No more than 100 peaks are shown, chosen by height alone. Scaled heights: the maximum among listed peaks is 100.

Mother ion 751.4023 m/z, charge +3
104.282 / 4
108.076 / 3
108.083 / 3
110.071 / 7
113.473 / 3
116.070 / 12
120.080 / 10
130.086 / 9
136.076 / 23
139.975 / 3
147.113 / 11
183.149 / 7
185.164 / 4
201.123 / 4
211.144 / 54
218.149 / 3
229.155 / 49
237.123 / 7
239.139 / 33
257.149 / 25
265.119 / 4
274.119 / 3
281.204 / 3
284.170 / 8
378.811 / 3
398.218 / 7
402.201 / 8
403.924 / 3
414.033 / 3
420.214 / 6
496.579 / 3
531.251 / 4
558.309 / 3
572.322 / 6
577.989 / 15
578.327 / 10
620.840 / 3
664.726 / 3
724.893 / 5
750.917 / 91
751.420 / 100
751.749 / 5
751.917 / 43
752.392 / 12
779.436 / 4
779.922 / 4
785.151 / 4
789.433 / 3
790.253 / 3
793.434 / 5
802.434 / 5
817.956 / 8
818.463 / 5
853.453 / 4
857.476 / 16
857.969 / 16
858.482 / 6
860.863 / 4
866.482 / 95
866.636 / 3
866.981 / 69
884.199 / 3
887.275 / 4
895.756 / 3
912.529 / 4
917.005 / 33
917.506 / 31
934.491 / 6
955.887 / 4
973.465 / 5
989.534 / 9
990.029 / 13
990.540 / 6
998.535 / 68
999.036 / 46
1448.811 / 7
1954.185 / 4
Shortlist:
#1 (+42.01)-TIYTPGSTVLYRIFTVNHK (confidence 0.90)
Modified residues: acetylation on the N-terminus
Chemical formula: C105H162N26O29
Monoisotopic mass: 2251.2001 Da
Precursor mass error: -6.7 ppm
Share of listed intensity explained: 55%
Protein: Complement C3 (C3, P01024)
Residues: 137-155
Species: Homo sapiens
Fragment ions:
110.07: Imm-H
116.07: a1
120.08: Imm-F
130.09: y1-NH3
136.08: Imm-Y
147.11: y1
201.12: TV internal
229.16: a2
237.12: YT-CO internal
239.14: b2-H2O
257.15: b2
265.12: YT internal
284.17: y2
398.22: y3
402.20: b3-H2O
420.21: b3
817.96: y14^2+
818.46: y14^2+ 13C
857.48: y15-H2O^2+
866.48: y15^2+
866.98: y15^2+ 13C
917.01: y16^2+
917.51: y16^2+ 13C
989.53: y17-H2O^2+
990.03: y17-NH3^2+
998.54: y17^2+
999.04: y17^2+ 13C

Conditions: Organism: Homo sapiens. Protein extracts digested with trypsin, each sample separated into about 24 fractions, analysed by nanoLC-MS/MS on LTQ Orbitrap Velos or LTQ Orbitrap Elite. Digestion was done with trypsin. The experiment used HCD for fragmentation.